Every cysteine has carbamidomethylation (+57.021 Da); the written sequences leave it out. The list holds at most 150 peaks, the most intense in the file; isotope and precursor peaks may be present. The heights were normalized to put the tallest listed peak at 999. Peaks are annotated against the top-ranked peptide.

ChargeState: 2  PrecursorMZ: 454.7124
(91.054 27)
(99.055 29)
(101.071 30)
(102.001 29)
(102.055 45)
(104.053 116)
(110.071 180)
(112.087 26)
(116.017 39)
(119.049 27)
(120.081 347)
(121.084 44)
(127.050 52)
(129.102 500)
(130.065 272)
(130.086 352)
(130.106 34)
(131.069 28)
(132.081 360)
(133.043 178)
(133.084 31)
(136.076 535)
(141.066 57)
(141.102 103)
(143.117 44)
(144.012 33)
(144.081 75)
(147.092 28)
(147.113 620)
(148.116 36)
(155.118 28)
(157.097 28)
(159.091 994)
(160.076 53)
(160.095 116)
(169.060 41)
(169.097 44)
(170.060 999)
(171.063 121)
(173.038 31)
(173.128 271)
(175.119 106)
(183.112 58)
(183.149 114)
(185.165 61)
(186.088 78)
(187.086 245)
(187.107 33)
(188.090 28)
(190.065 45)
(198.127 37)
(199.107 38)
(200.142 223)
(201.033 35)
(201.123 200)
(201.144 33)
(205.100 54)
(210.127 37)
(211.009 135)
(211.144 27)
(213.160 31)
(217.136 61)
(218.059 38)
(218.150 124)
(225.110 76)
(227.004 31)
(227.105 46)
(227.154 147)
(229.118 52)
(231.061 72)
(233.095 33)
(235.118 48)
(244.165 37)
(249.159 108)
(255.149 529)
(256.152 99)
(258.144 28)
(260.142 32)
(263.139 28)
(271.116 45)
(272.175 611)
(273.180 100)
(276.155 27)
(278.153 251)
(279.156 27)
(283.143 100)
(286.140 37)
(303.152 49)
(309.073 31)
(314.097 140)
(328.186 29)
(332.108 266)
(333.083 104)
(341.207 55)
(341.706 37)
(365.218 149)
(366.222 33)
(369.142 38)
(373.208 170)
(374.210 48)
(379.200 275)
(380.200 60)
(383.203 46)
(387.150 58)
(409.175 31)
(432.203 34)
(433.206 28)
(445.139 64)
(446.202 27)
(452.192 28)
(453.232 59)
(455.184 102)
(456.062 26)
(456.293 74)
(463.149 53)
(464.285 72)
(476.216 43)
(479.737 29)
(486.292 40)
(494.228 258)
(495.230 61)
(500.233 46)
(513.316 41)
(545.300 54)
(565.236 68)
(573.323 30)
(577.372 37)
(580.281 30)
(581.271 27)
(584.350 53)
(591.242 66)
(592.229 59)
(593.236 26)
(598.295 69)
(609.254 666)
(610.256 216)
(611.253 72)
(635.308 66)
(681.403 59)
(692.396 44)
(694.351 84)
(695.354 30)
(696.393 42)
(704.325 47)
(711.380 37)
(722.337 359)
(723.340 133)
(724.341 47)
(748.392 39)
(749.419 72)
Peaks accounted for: imm. M (104.053), y1-H2O+ (129.102), y1-NH3+ (130.086), y1-H2O+ 13C (130.106), y1+ (147.113), y1+ 13C (148.116), imm. W (159.091), imm. W 13C (160.095), y2-H2O+ (260.142), a2+ (272.175), a2+ 13C (273.180), y2+ (278.153), y2+ 13C (279.156), internal N[Deamidated]DT-H2O (314.097), internal N[Deamidated]DT (332.108), y3+ (379.200), y3+ 13C (380.200), precursor-NH3++ (446.202), internal N[Deamidated]DTM (463.149), y4-H2O+ (476.216), y4+ (494.228), y4+ 13C (495.230), y5-H2O+ (591.242), y5-NH3+ (592.229), y5-NH3+ 13C (593.236), y5+ (609.254), y5+ 13C (610.256), y5+ 13C2 (611.253), y6-H2O+ (704.325), y6+ (722.337), y6+ 13C (723.340), y6+ 13C2 (724.341)
Sequence: WIN[Deamidated]DTMK
How sure: 99%
Mods: deamidation on N3
Matched intensity: 40%
Species: Homo sapiens

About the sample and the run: Taxon: Homo sapiens. Peptides were produced with trypsin as the protease. The peptide ions were fragmented by HCD.